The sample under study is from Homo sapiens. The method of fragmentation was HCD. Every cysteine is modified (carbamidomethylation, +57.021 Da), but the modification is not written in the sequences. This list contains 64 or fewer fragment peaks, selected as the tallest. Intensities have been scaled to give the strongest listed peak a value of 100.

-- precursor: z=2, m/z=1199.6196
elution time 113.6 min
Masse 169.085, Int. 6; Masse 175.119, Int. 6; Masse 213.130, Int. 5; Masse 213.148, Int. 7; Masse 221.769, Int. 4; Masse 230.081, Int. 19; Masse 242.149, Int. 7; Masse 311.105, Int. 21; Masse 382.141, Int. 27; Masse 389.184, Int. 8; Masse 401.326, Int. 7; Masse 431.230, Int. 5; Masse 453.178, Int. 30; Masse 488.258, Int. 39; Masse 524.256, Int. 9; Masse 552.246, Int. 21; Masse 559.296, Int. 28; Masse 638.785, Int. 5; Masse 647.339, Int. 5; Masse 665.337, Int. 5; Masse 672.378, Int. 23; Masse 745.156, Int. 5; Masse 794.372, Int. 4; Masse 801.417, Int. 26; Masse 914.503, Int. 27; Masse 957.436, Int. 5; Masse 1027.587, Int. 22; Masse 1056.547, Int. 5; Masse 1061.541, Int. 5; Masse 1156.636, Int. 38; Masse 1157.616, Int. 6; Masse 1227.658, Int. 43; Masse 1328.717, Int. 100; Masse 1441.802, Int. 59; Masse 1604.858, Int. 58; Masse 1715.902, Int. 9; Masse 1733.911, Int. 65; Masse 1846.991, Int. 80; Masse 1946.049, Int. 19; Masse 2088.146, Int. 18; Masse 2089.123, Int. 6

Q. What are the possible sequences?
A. YM(+15.99)AAVLEYLTAEILELAGNAAR
Confidence in the match: near certain

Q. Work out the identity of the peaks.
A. y1 = 175.12; AAV internal = 242.15; b2 = 311.11; b3 = 382.14; b4-CH4SO = 389.18; y4 = 431.23; b4 = 453.18; y5 = 488.26; a5 = 524.26; b5 = 552.25; y6 = 559.30; b6 = 665.34; y7 = 672.38; b7 = 794.37; y8 = 801.42; y9 = 914.50; b8 = 957.44; y10 = 1027.59; y11 = 1156.64; y12 = 1227.66; y13 = 1328.72; y14 = 1441.80; y15 = 1604.86; y16-H2O = 1715.90; y16 = 1733.91; y17 = 1846.99; y18 = 1946.05; y20 = 2088.15

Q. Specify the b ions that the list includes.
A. b2, b3, b4, b5, b6, b7 and b8.

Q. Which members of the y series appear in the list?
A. y1, y4, y5, y6, y7, y8, y9, y10, y11, y12, y13, y14, y15, y16, y17, y18 and y20.